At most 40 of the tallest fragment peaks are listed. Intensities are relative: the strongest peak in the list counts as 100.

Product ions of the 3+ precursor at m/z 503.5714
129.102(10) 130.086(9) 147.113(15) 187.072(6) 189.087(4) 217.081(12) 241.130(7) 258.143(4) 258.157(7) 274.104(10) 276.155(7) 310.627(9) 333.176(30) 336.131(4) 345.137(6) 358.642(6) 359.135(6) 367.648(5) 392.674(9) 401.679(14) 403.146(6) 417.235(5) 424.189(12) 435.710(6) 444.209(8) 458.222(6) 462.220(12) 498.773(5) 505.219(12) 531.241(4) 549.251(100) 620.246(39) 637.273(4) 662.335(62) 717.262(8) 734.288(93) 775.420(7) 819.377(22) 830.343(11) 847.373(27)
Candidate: TRSC[+57.0215]DNLLSEGEK
Confidence: 0.99
Lower-ranked matches: -
Calculated mass: 1507.6937 Da; Explained intensity: 91%; Cleavages seen: 10 of 12; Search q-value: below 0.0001
Ion assignments:
147.113	y1
276.155	y2
333.176	y3
462.220	y4
549.251	y5
662.335	y6
775.420	y7
258.157	b2
505.219	b4
620.246	b5
310.627	b5²⁺
734.288	b6
367.648	b6²⁺
847.373	b7
424.189	b7²⁺
129.102	y1-H2O
130.086	y1-NH3
258.143	y2-H2O
444.209	y4-H2O
531.241	y5-H2O
241.130	b2-NH3
717.262	b6-NH3
358.642	b6-H2O²⁺
359.135	b6-NH3²⁺
830.343	b7-NH3
819.377	a7
187.072	internal EG
189.087	internal SE-CO
217.081	internal SE
274.104	internal SEG
403.146	internal SEGE

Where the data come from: Sample source (organism): Trichoplusia ni. Sample details: strain: High Five cells; material: purified recombinant human UBR4/KCMF1/CALM1 complex with copurified insect proteins; extract: HisTrap affinity and size-exclusion purification. Enzyme used for proteolysis: trypsin. Instrument used: Orbitrap Exploris 480. Fragmentation used: HCD.